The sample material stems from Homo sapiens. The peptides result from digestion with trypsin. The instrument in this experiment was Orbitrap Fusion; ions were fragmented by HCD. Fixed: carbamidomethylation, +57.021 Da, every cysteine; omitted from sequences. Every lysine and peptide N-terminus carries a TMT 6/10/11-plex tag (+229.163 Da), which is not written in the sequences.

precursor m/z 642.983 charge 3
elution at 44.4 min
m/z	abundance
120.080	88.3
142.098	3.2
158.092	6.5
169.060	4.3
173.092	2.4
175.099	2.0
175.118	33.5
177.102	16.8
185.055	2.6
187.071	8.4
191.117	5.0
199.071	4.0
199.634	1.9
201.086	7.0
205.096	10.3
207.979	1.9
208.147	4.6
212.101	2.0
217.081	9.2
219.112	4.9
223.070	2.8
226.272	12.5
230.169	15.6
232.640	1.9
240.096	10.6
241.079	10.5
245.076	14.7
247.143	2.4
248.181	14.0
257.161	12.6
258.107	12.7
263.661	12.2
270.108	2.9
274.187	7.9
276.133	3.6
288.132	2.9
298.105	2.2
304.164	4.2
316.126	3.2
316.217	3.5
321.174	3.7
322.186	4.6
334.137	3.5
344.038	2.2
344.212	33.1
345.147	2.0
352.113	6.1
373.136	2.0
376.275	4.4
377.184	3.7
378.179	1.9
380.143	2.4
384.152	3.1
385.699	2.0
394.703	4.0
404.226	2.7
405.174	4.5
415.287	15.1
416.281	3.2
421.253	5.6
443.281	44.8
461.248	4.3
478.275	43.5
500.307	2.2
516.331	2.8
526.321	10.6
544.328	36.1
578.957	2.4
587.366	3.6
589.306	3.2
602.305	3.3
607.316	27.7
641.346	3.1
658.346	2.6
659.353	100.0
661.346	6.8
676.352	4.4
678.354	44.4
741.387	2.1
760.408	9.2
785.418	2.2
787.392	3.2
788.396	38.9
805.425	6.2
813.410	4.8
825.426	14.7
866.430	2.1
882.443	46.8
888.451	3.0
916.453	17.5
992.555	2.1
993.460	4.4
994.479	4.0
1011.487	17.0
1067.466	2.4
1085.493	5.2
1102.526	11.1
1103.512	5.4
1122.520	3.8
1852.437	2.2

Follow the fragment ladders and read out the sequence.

The uncharged mass of the precursor at m/z 642.983 (3+) is 1925.927 Da.

y ladder from the C-terminus, baseline water + proton = 19.018:
y1 175.118: +156.100 = R
y2 274.187: +99.069 = V
y3 421.253: +147.066 = F
y4 478.275: +57.022 = G
y5 607.316: +129.041 = E
y6 678.354: +71.038 = A
y7 825.426: +147.072 = F
y8 882.443: +57.017 = G
y9 1011.487: +129.044 = E
Last y ion to whole peptide (MH+): 915.45 = a stretch of undetermined residues

b ladder, read from the N-terminal end, beginning with a proton (1.007):
b1 344.212: +343.205 = N with the terminal +229.16
b2 443.281: +99.069 = V
b3 544.328: +101.047 = T
b4 659.353: +115.025 = D
b5 788.396: +129.043 = E
b6 916.453: +128.057 = Q
b 1102.526: +186.073 = a gap (could be W, or A + D, or E + G, in either order)

The spectrum is assigned to NVTDEQEGFAEGFVR, calculated mass 1925.932 Da.

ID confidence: 99%
Assigned peaks: 120.080 Imm-F | 158.092 y1-NH3 | 169.060 internal EG-H2O | 173.092 internal AE-CO | 175.118 y1 | 177.102 internal GF-CO | 187.071 internal EG | 191.117 internal FA-CO | 199.071 internal TD-H2O | 201.086 internal AE | 205.096 internal GF | 217.081 internal TD | 219.112 internal FA | 230.169 cleaved tag | 240.096 internal EQ-H2O | 245.076 internal DE | 247.143 internal FV | 257.161 y2-NH3 | 258.107 internal EQ | 274.187 y2 | 276.133 internal GFA | 304.164 y5++ | 316.126 internal EGF-H2O | 316.217 a1 | 334.137 internal EGF | 344.212 b1 | 373.136 internal DEQ | 404.226 y3-NH3 | 405.174 internal EGFA | 415.287 a2 | 421.253 y3 | 443.281 b2 | 461.248 y4-NH3 | 478.275 y4 | 516.331 a3 | 526.321 b3-H2O | 544.328 b3 | 589.306 y5-H2O | 607.316 y5 | 641.346 b4-H2O | 659.353 b4 | 678.354 y6 | 788.396 b5 | 825.426 y7 | 882.443 y8 | 916.453 b6 | 1011.487 y9 | 1085.493 b8-NH3 | 1102.526 b8 | 1122.520 y10-NH3